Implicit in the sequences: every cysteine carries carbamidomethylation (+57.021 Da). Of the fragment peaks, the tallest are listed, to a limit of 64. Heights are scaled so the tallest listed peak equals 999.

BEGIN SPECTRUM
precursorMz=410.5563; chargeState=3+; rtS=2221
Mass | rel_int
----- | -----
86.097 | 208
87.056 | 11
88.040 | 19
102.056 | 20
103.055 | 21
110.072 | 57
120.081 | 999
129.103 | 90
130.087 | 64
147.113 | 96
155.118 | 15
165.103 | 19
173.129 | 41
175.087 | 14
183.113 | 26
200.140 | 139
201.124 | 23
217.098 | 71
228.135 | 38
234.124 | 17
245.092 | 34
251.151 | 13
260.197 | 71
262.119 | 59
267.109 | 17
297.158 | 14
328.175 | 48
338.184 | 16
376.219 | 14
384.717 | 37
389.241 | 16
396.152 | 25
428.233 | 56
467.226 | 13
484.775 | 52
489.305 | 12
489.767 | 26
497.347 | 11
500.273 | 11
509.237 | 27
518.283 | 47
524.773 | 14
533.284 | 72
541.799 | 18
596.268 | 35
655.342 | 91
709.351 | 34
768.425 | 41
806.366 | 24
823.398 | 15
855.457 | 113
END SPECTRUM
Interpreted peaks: Imm-F = 120.08; Imm-L/I = 86.10; internal-NL-CO = 200.14; y7+ = 855.46; y1+ = 147.11; y5+ = 655.34; y1-H2O+ = 129.10; y2+ = 260.20; y1-NH3+ = 130.09; b2+ = 262.12; Imm-H = 110.07; y7++ = 428.23; y8++ = 484.78; y5++ = 328.18; y4+ = 518.28; y6+ = 768.43; internal-LS-CO = 173.13; internal-NL = 228.14; y6++ = 384.72; b2-NH3+ = 245.09; internal-LHEE = 509.24; internal-LS-H2O = 183.11; internal-HEE = 396.15; internal-LS = 201.12; Imm-E = 102.06; y9++ = 541.80; a2+ = 234.12; internal-HE = 267.11; internal-SLH = 338.18; y3+ = 389.24; internal-LH = 251.15; internal-SLHE = 467.23; y4-H2O+ = 500.27; Imm-N = 87.06
Potential peptides:
1. FNLSLHEELK | 0.99
Modifications: none
Backbone bonds with an ion: 9 of 9
Species: Photorhabdus laumondii
Measured neutral mass: 1228.647 Da

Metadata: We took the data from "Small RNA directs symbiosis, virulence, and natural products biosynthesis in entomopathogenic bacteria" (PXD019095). Sample source (organism): Photorhabdus laumondii. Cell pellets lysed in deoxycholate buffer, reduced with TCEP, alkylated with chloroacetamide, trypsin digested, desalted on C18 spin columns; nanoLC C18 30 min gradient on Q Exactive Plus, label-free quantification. The digestion used trypsin.